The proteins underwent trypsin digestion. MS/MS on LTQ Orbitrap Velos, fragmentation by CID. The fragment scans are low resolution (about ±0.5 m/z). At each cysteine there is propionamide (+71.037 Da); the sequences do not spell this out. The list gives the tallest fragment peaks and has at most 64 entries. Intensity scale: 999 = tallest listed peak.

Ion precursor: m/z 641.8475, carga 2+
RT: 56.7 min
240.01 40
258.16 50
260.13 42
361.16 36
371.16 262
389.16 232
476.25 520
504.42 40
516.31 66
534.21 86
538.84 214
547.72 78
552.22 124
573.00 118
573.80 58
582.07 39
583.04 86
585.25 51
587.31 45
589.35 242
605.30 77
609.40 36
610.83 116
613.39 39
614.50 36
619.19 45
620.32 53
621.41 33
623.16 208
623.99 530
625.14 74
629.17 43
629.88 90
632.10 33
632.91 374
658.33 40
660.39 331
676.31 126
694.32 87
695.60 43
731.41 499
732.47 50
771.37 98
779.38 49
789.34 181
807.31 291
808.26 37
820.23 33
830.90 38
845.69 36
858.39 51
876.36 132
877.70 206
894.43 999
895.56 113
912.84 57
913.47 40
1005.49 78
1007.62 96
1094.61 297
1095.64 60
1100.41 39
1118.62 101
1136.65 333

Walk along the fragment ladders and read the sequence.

Precursor m/z 641.8475 at 2+ works out to 1281.680 Da neutral mass.

Take water plus a proton (19.018) as the start and read the y series from the C-terminus:
y2 260.13: +241.11 = possibly K/Q + L/I (order not shown)
y4 476.25: +216.12 = possibly D + T, or E + S (order not shown)
y5 589.35: +113.10 = L/I
y6 660.39: +71.04 = A
y7 731.41: +71.02 = A
y8 894.43: +163.02 = Y
y9 1007.62: +113.19 = L/I
y10 1094.61: +86.99 = S
MH+ - last y ion: 188.08 = possibly G + M, or S + T (order not shown)

Stepping through the b ions from the N-terminus, beginning from a proton (1.007):
b? 552.22: +551.21 = an unresolved gap
b? 623.16: +70.94 = A
b? 694.32: +71.16 = A
b? 807.31: +112.99 = L/I
b? 1136.65: +329.34 = an unresolved gap
Last b ion to MH+ minus water: 128.03 = K/Q

Joining the ladders at b 1136.65 and y 260.13: 113.09 = L/I

That gives [gap 188.08]SLYAAL[gap 216.12]L(K/Q); these steps do not settle the rest. L is written for L/I.

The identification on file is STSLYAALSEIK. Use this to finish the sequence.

ST accounts for the 188.08 gap (calc. 188.080).
SE accounts for the 216.12 gap (calc. 216.075).
The peptide's calculated mass is 1281.682 Da.

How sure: 0.99
Peak identities:
- b3-18, 258.16
- y2, 260.13
- a4, 361.16
- b4-18 or y3-18, 371.16
- b4 or y3, 389.16
- y4, 476.25
- y9^2, 504.42
- b5-18, 534.21
- y10-18^2, 538.84
- b5, 552.22
- y5, 589.35
- b6-18, 605.30
- b6, 623.16
- prec-18^2, 632.91
- y6, 660.39
- b7-18, 676.31
- b7, 694.32
- y7, 731.41
- y7 iso1, 732.47
- a8, 779.38
- b8-18, 789.34
- b8, 807.31
- b8 iso1, 808.26
- b9-18 or y8-18, 876.36
- y8, 894.43
- y8 iso1, 895.56
- b10-18, 1005.49
- y9, 1007.62
- y10, 1094.61
- y10 iso1, 1095.64
- b11-18, 1118.62
- b11, 1136.65